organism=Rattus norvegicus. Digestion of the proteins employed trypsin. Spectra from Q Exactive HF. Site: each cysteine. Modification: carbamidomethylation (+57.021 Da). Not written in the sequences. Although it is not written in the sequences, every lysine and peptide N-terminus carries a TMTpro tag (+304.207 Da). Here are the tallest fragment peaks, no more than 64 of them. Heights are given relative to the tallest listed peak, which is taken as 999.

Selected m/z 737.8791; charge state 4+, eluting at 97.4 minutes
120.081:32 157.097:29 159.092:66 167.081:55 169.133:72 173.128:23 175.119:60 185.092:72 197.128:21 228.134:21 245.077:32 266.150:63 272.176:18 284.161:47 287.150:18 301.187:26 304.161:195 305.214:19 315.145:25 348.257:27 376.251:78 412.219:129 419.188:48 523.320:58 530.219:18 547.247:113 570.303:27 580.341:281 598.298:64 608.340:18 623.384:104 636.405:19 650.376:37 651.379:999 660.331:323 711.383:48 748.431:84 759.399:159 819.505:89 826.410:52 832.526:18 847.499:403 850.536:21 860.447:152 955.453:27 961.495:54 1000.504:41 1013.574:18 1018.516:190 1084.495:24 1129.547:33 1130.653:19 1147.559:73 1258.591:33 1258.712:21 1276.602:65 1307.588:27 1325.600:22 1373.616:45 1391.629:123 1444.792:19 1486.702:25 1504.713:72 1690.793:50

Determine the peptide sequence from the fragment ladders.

The neutral mass calculated from the precursor m/z 737.8791 and charge 4+ is 2947.487 Da.

Series: y; read from: C-terminus; start: water plus a proton (19.018):
y1 175.119: +156.101 = R
y2 304.161: +129.042 = E
y3 419.188: +115.027 = D
y4 547.247: +128.059 = Q
y5 660.331: +113.084 = L/I
y6 759.399: +99.068 = V
y7 860.447: +101.048 = T
y8 961.495: +101.048 = T
y9 1018.516: +57.021 = G
y10 1147.559: +129.043 = E
y11 1276.602: +129.043 = E
y12 1391.629: +115.027 = D
y13 1504.713: +113.084 = L/I
y14 1690.793: +186.080 = W
Delta mass, final y ion to intact peptide (MH+): 1257.70 = a gap (residues unknown)

b-ion series, N-terminus onward, starting at 1.007 (a proton):
b1 376.251: +375.244 = A with the terminal +304.21
b2 523.320: +147.069 = F
b3 580.341: +57.021 = G
b4 651.379: +71.038 = A
b5 748.431: +97.052 = P
b6 847.499: +99.068 = V
b(n) 1130.653: +283.154 = a gap (residues unknown)
b(n) 1258.712: +128.059 = Q
b(n) 1444.792: +186.080 = W

Putting the steps together: AFGAPV<gap 283.154>QWLDEEGTTVLQDER. This is not a full sequence. Each L may be isoleucine.

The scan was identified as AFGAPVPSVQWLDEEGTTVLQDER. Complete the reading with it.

Gap 283.154 -> PSV (283.153)
The whole peptide comes to 2947.489 Da, against 2947.487 measured.

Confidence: 99%
Annotation: imm F (120.081), internal PS-CO (157.097), imm W (159.092), internal PS-H2O (167.081), internal PV-CO (169.133), y1 (175.119), internal PS (185.092), internal PV (197.128), internal VQ (228.134), internal DE (245.077), internal VPS-H2O (266.150), internal VPS (284.161), internal QW-CO (287.150), y2 (304.161), whole tag (305.214), internal QW (315.145), a1 (348.257), b1 (376.251), internal PSVQ (412.219), y3 (419.188), b2 (523.320), y4-NH3 (530.219), y4 (547.247), b3 (580.341), internal PSVQW (598.298), internal PVPSVQ (608.340), a4 (623.384), b4 (651.379), y5 (660.331), internal PSVQWL (711.383), b5 (748.431), y6 (759.399), a6 (819.505), b6 (847.499), y7 (860.447), y8 (961.495), y9-H2O (1000.504), b8-H2O (1013.574), y9 (1018.516), y10-H2O (1129.547), b9 (1130.653), y10 (1147.559), y11-H2O (1258.591), b10 (1258.712), y11 (1276.602), y12-H2O (1373.616), y12 (1391.629), b11 (1444.792), y13-H2O (1486.702), y13 (1504.713), y14 (1690.793)